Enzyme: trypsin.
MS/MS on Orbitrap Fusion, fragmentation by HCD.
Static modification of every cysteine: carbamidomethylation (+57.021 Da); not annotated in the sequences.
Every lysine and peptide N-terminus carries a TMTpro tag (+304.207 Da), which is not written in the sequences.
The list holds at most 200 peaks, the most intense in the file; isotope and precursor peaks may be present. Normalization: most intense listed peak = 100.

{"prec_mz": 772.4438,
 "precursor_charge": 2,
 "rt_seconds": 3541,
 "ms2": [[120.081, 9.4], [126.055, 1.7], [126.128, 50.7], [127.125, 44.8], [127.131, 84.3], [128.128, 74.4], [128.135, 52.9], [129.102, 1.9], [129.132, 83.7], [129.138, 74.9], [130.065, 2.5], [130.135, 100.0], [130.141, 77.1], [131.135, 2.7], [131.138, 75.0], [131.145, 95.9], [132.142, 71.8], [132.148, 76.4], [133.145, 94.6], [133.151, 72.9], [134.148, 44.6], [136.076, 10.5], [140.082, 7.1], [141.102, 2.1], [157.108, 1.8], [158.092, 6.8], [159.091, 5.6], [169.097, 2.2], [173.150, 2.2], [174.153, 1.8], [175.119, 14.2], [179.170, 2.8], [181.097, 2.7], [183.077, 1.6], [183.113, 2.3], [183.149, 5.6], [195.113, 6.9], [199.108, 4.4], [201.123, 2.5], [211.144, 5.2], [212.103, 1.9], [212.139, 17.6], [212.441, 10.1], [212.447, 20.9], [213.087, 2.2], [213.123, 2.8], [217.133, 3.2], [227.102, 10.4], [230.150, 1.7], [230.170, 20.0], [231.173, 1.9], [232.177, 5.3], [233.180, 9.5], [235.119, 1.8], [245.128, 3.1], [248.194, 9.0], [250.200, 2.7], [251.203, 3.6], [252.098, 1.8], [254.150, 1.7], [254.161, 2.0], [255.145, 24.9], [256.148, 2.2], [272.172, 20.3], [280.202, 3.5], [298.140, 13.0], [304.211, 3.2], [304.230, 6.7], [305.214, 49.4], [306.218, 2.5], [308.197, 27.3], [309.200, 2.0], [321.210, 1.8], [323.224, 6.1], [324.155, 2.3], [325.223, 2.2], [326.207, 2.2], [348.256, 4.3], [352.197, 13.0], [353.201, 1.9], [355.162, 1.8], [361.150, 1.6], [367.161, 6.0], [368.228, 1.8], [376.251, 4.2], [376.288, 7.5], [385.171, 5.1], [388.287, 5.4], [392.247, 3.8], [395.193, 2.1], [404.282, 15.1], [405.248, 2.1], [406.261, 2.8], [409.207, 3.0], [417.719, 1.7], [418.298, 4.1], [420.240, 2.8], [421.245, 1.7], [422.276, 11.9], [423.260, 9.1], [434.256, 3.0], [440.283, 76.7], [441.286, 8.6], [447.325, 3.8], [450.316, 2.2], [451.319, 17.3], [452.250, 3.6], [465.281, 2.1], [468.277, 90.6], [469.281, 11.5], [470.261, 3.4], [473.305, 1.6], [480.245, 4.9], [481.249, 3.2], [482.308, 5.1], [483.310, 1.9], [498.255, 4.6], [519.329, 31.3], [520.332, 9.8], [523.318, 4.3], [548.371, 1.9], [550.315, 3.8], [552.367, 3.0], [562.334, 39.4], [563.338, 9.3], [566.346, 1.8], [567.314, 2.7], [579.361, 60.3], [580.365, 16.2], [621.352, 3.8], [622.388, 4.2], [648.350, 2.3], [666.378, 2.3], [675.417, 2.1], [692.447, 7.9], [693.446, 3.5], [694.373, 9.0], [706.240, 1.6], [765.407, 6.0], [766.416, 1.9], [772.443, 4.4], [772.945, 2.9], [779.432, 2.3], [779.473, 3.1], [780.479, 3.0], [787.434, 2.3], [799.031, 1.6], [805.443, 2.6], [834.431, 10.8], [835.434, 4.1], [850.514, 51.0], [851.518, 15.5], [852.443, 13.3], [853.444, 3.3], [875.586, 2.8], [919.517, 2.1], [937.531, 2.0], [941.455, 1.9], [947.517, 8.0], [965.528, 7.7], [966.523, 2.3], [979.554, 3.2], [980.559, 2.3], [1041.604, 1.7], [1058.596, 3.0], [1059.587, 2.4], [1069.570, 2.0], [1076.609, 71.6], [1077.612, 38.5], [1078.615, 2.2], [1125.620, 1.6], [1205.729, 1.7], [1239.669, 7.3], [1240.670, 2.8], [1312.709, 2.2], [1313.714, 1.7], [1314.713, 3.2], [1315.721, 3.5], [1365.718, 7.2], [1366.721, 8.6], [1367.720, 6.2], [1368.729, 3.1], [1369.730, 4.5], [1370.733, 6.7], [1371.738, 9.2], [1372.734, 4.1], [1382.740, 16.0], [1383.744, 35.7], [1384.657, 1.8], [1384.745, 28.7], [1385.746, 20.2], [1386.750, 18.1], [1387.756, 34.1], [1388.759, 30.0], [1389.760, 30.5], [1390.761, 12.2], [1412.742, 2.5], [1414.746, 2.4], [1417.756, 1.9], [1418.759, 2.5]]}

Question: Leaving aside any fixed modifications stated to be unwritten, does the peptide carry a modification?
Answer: No, none to report.

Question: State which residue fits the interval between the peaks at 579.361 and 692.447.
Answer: The two peaks differ by 113.086; this matches leucine or isoleucine (L/I), residue mass 113.084.

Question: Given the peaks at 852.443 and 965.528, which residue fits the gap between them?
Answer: The gap is 113.085, which matches leucine or isoleucine (L/I), residue mass 113.084.

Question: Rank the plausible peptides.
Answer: YPEASLPPLPR - confident, 99%

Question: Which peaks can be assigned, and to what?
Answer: 126.128 tag reporter | 127.125 tag reporter | 127.131 tag reporter | 128.128 tag reporter | 128.135 tag reporter | 129.132 tag reporter | 129.138 tag reporter | 130.135 tag reporter | 130.141 tag reporter | 131.135 tag reporter | 131.138 tag reporter | 131.145 tag reporter | 132.142 tag reporter | 132.148 tag reporter | 133.145 tag reporter | 133.151 tag reporter | 134.148 tag reporter | 136.076 immonium Y | 157.108 y1-18 | 158.092 y1-17 | 175.119 y1 | 183.113 int(SL-18) | 183.149 int(LP-28) | 195.113 int(PP) | 199.108 int(PE-28) | 201.123 int(SL) | 211.144 int(LP) | 227.102 int(PE) | 254.161 y2-18 | 255.145 y2-17 | 256.148 y2-17 M+1 | 272.172 y2 | 298.140 int(PEA) | 305.214 intact tag | 306.218 intact tag M+1 | 308.197 int(LPP) | 309.200 int(LPP) M+1 | 368.228 y3-17 | 385.171 int(PEAS) | 405.248 int(PPLP) | 440.283 a1 | 441.286 a1 M+1 | 465.281 y4-17 | 468.277 b1 | 469.281 b1 M+1 | 482.308 y4 | 483.310 y4 M+1 | 498.255 int(PEASL) | 562.334 y5-17 | 563.338 y5-17 M+1 | 579.361 y5 | 580.365 y5 M+1 | 666.378 a3 | 675.417 y6-17 | 692.447 y6 | 693.446 y6 M+1 | 694.373 b3 | 765.407 b4 | 766.416 b4 M+1 | 772.443 parent^2 | 772.945 parent^2 M+1 | 779.473 y7 | 780.479 y7 M+1 | 834.431 b5-18 | 835.434 b5-18 M+1 | 850.514 y8 | 851.518 y8 M+1 | 852.443 b5 | 853.444 b5 M+1 | 937.531 a6 | 947.517 b6-18 | 965.528 b6 | 966.523 b6 M+1 | 979.554 y9 | 980.559 y9 M+1 | 1058.596 y10-18 | 1076.609 y10 | 1077.612 y10 M+1 | 1078.615 y10 M+2

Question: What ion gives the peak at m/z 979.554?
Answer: Assignment for m/z 979.554: y9, i.e. the last 9 residues (EASLPPLPR), charge 1+.

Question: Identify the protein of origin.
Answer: HCLS1-binding protein 3 (RGD1311331_predicted, A6HAL7), residues 85 to 95 (shared; other genes: 1).